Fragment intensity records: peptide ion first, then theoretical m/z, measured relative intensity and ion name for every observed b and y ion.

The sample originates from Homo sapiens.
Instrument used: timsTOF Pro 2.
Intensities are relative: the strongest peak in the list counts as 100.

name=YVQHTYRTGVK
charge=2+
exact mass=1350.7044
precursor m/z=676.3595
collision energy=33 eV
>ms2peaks
* 1205.606/47 "b(10)"
* 1106.538/18 "b(9)"
* 1089.580/37 "y(9)"
* 961.521/100 "y(8)"
* 824.462/63 "y(7)"
* 723.415/39 "y(6)"
* 391.198/37 "b(3)"
* 263.139/29 "b(2)"
//

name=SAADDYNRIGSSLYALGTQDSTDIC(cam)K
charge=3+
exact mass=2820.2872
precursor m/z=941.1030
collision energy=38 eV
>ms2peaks
* 1584.729/54 "b(15)"
* 1513.692/45 "b(14)"
* 1308.610/49 "y(12)"
* 1258.083/74 "b(24)++"
* 1237.573/40 "y(11)"
* 1237.544/74 "b(12)"
* 1124.489/77 "y(10)"
* 1067.467/100 "y(9)"
* 1063.480/67 "b(10)"
* 1006.459/30 "b(9)"
* 966.420/45 "y(8)"
* 928.445/99 "b(18)++"
* 877.921/67 "b(17)++"
* 849.410/99 "b(16)++"
* 838.361/91 "y(7)"
* 792.882/63 "y(14)++"
* 792.868/79 "b(15)++"
* 757.350/78 "b(14)++"
* 736.340/81 "y(13)++"
* 723.334/57 "y(6)"
* 675.818/93 "b(13)++"
* 654.809/47 "y(12)++"
* 636.302/69 "y(5)"
* 619.290/52 "y(11)++"
* 619.276/63 "b(12)++"
* 562.748/82 "y(10)++"
* 535.254/63 "y(4)"
* 534.237/82 "y(9)++"
* 460.167/51 "b(5)"
* 420.228/76 "y(3)"
* 307.143/36 "y(2)"
//

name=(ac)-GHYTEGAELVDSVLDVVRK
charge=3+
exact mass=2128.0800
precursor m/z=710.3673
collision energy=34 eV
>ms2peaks
* 1499.843/17 "y(14)"
* 1301.564/53 "b(12)"
* 1214.532/43 "b(11)"
* 1129.658/50 "y(10)"
* 1099.505/35 "b(10)"
* 1030.589/29 "y(9)"
* 1000.437/65 "b(9)"
* 991.995/42 "b(18)++"
* 947.002/42 "y(17)++"
* 915.562/25 "y(8)"
* 887.353/65 "b(8)"
* 865.470/25 "y(16)++"
* 828.530/84 "y(7)"
* 814.946/100 "y(15)++"
* 758.310/38 "b(7)"
* 750.425/65 "y(14)++"
* 729.462/88 "y(6)"
* 687.273/65 "b(6)"
* 630.252/49 "b(5)"
* 621.874/55 "y(11)++"
* 616.378/48 "y(5)"
* 550.256/62 "b(10)++"
* 501.351/75 "y(4)"
* 501.209/78 "b(4)"
* 500.722/95 "b(9)++"
* 458.285/58 "y(8)++"
* 444.180/59 "b(8)++"
* 402.282/42 "y(3)"
* 400.162/82 "b(3)"
* 379.659/62 "b(7)++"
* 365.235/10 "y(6)++"
* 303.214/13 "y(2)"
//

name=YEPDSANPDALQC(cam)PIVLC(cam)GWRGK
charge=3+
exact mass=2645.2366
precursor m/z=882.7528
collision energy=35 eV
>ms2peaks
* 1461.595/14 "b(13)"
* 1345.687/29 "y(11)"
* 1185.656/10 "y(10)"
* 1177.573/85 "y(21)++"
* 1129.046/42 "y(20)++"
* 1071.533/64 "y(19)++"
* 1060.422/30 "b(10)"
* 1028.017/49 "y(18)++"
* 992.498/54 "y(17)++"
* 975.519/52 "y(8)"
* 935.477/81 "y(16)++"
* 876.451/32 "y(7)"
* 829.437/47 "y(14)++"
* 777.305/59 "b(7)"
* 737.376/60 "y(12)++"
* 663.262/50 "b(6)"
* 592.225/67 "b(5)"
* 438.729/46 "y(7)++"
* 293.113/100 "b(2)"
//

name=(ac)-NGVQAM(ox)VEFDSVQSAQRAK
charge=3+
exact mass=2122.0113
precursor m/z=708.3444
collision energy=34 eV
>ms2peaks
* 1149.488/43 "b(10)"
* 974.538/24 "y(9)"
* 887.506/22 "y(8)"
* 788.437/74 "y(7)"
* 732.876/51 "y(13)++"
* 683.341/38 "y(12)++"
* 660.379/100 "y(6)"
* 618.820/51 "y(11)++"
* 573.347/53 "y(5)"
* 502.310/31 "y(4)"
* 487.773/71 "y(9)++"
* 444.257/60 "y(8)++"
* 441.209/43 "b(4)"
* 394.722/50 "y(7)++"
* 374.251/45 "y(3)"
//

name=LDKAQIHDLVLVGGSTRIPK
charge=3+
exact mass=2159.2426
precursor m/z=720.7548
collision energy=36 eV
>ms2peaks
* 1345.784/42 "b(12)"
* 1246.715/32 "b(11)"
* 1239.778/15 "y(12)"
* 1133.631/38 "b(10)"
* 1126.694/11 "y(11)"
* 1034.563/47 "b(9)"
* 1027.626/61 "y(10)"
* 1024.087/51 "y(19)++"
* 966.573/24 "y(18)++"
* 959.049/55 "b(18)++"
* 921.479/26 "b(8)"
* 914.542/70 "y(9)"
* 902.526/28 "y(17)++"
* 902.507/67 "b(17)++"
* 815.473/100 "y(8)"
* 806.452/41 "b(7)"
* 802.978/25 "y(15)++"
* 758.452/44 "y(7)"
* 746.436/43 "y(14)++"
* 701.906/50 "b(13)++"
* 701.430/100 "y(6)"
* 677.906/64 "y(13)++"
* 673.396/51 "b(12)++"
* 669.393/60 "b(6)"
* 623.861/89 "b(11)++"
* 620.393/4 "y(12)++"
* 614.398/45 "y(5)"
* 567.319/66 "b(10)++"
* 556.309/49 "b(5)"
* 517.785/56 "b(9)++"
* 514.317/46 "y(10)++"
* 461.243/61 "b(8)++"
* 457.775/70 "y(9)++"
* 428.250/39 "b(4)"
* 408.240/60 "y(8)++"
* 379.730/69 "y(7)++"
* 357.213/49 "b(3)"
* 351.219/73 "y(6)++"
* 244.166/50 "y(2)"
* 229.118/66 "b(2)"
//

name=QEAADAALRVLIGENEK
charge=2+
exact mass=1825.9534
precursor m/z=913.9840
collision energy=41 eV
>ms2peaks
* 1427.785/94 "y(13)"
* 1251.706/24 "b(12)"
* 1138.621/43 "b(11)"
* 1025.537/54 "b(10)"
* 926.469/71 "b(9)"
* 802.430/62 "y(7)"
* 770.368/24 "b(8)"
* 689.346/92 "y(6)"
* 576.262/100 "y(5)"
* 519.241/51 "y(4)"
* 515.210/89 "b(5)"
* 147.113/9 "y(1)"
//

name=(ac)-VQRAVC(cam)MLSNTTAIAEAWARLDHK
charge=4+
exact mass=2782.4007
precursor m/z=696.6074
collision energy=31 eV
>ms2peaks
* 1201.582/38 "b(10)"
* 1196.617/32 "y(10)"
* 1125.580/26 "y(9)"
* 1094.536/32 "y(19)++"
* 1087.539/19 "b(9)"
* 1000.507/30 "b(8)"
* 996.537/19 "y(8)"
* 949.000/23 "y(17)++"
* 929.961/41 "b(17)++"
* 925.500/22 "y(7)"
* 892.458/25 "y(16)++"
* 887.423/37 "b(7)"
* 848.942/71 "y(15)++"
* 791.920/44 "y(14)++"
* 756.382/60 "b(6)"
* 741.397/40 "y(13)++"
* 739.421/26 "y(6)"
* 737.861/34 "b(13)++"
* 690.873/24 "y(12)++"
* 655.354/26 "y(11)++"
* 651.818/34 "b(11)++"
* 598.812/37 "y(10)++"
* 596.352/100 "b(5)"
* 563.294/53 "y(9)++"
* 544.273/48 "b(9)++"
* 498.772/56 "y(8)++"
* 497.283/20 "b(4)"
* 444.215/40 "b(7)++"
* 426.246/47 "b(3)"
* 378.695/34 "b(6)++"
* 284.172/44 "y(2)"
//

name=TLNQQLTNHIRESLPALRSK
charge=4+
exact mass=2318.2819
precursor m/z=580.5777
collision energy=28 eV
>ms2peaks
* 1000.579/28 "y(9)"
* 932.032/87 "y(16)++"
* 908.987/34 "b(16)++"
* 871.536/23 "y(8)"
* 868.002/19 "y(15)++"
* 824.942/27 "b(14)++"
* 811.460/48 "y(14)++"
* 784.504/17 "y(7)"
* 768.400/69 "b(13)++"
* 760.936/35 "y(13)++"
* 703.915/33 "y(12)++"
* 698.383/27 "b(6)"
* 671.420/42 "y(6)"
* 660.363/54 "b(11)++"
* 635.385/45 "y(11)++"
* 585.299/38 "b(5)"
* 578.844/48 "y(10)++"
* 574.367/43 "y(5)"
* 503.330/37 "y(4)"
* 457.241/24 "b(4)"
* 336.214/100 "y(6)++"
* 329.182/33 "b(3)"
* 234.145/45 "y(2)"
* 215.139/28 "b(2)"
//

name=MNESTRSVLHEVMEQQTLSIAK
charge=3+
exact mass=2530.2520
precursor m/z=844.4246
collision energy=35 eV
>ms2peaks
* 1643.752/35 "b(14)"
* 1193.080/54 "b(21)++"
* 1148.598/61 "y(10)"
* 1018.499/53 "b(9)"
* 950.438/58 "b(16)++"
* 888.515/45 "y(8)"
* 886.409/80 "b(15)++"
* 822.379/56 "b(14)++"
* 813.930/6 "y(14)++"
* 757.388/44 "y(13)++"
* 692.338/80 "b(12)++"
* 642.804/75 "b(11)++"
* 578.282/72 "b(10)++"
* 531.350/79 "y(5)"
* 418.266/100 "y(4)"
//

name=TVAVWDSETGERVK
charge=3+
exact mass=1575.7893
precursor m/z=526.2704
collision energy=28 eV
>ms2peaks
* 1206.575/14 "y(10)"
* 1046.479/10 "b(10)"
* 1020.496/5 "y(9)"
* 905.469/15 "y(8)"
* 818.437/14 "y(7)"
* 759.367/10 "b(7)"
* 738.378/13 "y(13)++"
* 689.394/12 "y(6)"
* 688.844/100 "y(12)++"
* 672.335/11 "b(6)"
* 653.325/24 "y(11)++"
* 603.791/68 "y(10)++"
* 588.346/48 "y(5)"
* 531.325/10 "y(4)"
* 510.751/17 "y(9)++"
* 453.238/42 "y(8)++"
* 402.282/15 "y(3)"
* 371.229/14 "b(4)"
//

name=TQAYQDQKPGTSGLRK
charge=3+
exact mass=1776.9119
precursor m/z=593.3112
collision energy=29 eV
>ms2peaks
* 1071.627/13 "y(10)"
* 963.453/7 "b(8)"
* 943.568/10 "y(9)"
* 838.939/5 "y(15)++"
* 835.358/13 "b(7)"
* 815.473/51 "y(8)"
* 774.910/100 "y(14)++"
* 739.392/68 "y(13)++"
* 718.421/16 "y(7)"
* 707.299/16 "b(6)"
* 661.399/11 "y(6)"
* 657.860/24 "y(12)++"
* 593.831/13 "y(11)++"
* 592.273/7 "b(5)"
* 560.352/23 "y(5)"
* 559.267/3 "b(10)++"
* 536.317/26 "y(10)++"
* 530.757/7 "b(9)++"
* 482.230/12 "b(8)++"
* 473.319/10 "y(4)"
* 472.288/16 "y(9)++"
* 464.214/14 "b(4)"
* 408.240/17 "y(8)++"
* 331.203/15 "y(6)++"
* 301.151/14 "b(3)"
* 230.114/34 "b(2)"
//

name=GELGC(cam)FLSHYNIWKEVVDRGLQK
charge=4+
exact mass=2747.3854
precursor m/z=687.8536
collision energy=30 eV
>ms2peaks
* 1171.679/31 "y(10)"
* 1152.565/63 "b(19)++"
* 1043.584/50 "y(9)"
* 1001.451/23 "b(9)"
* 986.524/86 "y(16)++"
* 943.008/88 "y(15)++"
* 914.542/47 "y(8)"
* 874.478/73 "y(14)++"
* 864.392/30 "b(8)"
* 815.473/29 "y(7)"
* 792.946/90 "y(13)++"
* 777.360/51 "b(7)"
* 735.925/38 "y(12)++"
* 716.405/23 "y(6)"
* 696.324/32 "b(12)++"
* 664.276/58 "b(6)"
* 601.378/85 "y(5)"
* 586.343/70 "y(10)++"
* 522.296/100 "y(9)++"
* 517.208/32 "b(5)"
* 457.775/56 "y(8)++"
* 300.155/74 "b(3)"
//